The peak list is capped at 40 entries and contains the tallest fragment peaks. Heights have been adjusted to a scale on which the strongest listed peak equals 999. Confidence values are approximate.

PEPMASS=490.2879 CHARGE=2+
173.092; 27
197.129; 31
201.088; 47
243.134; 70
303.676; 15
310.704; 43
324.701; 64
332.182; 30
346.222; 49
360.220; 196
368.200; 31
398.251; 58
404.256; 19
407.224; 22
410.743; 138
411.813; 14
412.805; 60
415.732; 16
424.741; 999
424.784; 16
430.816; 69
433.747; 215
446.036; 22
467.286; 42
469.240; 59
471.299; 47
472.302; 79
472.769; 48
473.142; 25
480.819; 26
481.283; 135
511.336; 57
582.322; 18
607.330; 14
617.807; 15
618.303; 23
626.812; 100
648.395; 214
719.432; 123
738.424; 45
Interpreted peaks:
173.09	int(AE-CO)
201.09	int(AE)
243.13	y2-H2O
324.70	b5++
332.18	y3
360.22	b6++
398.25	b3
415.73	b7-H2O++
424.74	b7++
433.75	y7++
469.24	y4
481.28	prec-H2O++
511.34	b4
582.32	y5
648.40	b5
719.43	b6
738.42	y6
Top hit: LQRIHAEI [confident, 99%]
PTMs: none
Calculated mass: 978.5611 Da
Explained intensity: 71%
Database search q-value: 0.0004
Species: Homo sapiens
Residues whose order the peaks leave open: none

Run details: The sample material stems from Homo sapiens. Conditions of this sample: material: peripheral blood mononuclear cells; clinical group: acute myeloid leukemia; extract: HLA-bound peptides (immunoprecipitation). These are peptides measured without any protease digest. Dissociation method: CID.